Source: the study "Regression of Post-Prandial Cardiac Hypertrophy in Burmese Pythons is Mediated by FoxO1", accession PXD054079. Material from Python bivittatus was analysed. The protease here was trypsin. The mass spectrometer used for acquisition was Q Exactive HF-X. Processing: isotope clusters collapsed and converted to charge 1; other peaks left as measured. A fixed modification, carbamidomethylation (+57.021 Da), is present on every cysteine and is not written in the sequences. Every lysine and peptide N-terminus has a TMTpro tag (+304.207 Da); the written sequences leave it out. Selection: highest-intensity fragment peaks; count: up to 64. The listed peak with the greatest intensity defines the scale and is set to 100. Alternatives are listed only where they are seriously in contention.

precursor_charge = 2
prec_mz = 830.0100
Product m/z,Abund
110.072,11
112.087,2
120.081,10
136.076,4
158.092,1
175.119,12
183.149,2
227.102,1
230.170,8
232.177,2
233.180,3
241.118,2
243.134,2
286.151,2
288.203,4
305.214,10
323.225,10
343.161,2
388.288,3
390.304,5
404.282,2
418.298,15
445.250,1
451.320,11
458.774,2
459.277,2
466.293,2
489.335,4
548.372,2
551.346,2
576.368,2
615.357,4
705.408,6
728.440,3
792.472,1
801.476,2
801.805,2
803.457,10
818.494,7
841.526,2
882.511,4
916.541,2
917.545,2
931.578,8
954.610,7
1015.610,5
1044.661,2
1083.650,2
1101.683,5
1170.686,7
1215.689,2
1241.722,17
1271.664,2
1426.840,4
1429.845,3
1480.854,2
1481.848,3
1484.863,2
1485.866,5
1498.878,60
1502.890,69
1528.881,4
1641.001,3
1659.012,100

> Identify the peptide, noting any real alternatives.
LASELLLGLAAQR
Match probability: 0.99

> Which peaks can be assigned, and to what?
| m/z | ion |
|---|---|
| 112.087 | imm R-NH3 |
| 158.092 | y1-NH3+ |
| 175.119 | y1+ |
| 286.151 | y2-NH3+ |
| 305.214 | intact tag |
| 390.304 | a1+ |
| 418.298 | b1+ |
| 445.250 | y4+ |
| 489.335 | b2+ |
| 548.372 | a3+ |
| 576.368 | b3+ |
| 615.357 | y6+ |
| 705.408 | b4+ |
| 728.440 | y7+ |
| 818.494 | b5+ |
| 841.526 | y8+ |
| 931.578 | b6+ |
| 954.610 | y9+ |
| 1044.661 | b7+ |
| 1083.650 | y10+ |
| 1101.683 | b8+ |
| 1170.686 | y11+ |
| 1241.722 | y12+ |
| 1659.012 | parent+ |

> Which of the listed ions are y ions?
y1, y4, y6, y7, y8, y9, y10, y11 and y12.

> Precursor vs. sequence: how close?
The calculated value is m/z 830.0098, and the resulting error is +0.2 ppm.

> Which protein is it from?
HECT-type E3 ubiquitin transferase (HERC1, A0A9F5IH70), residues 246 to 258.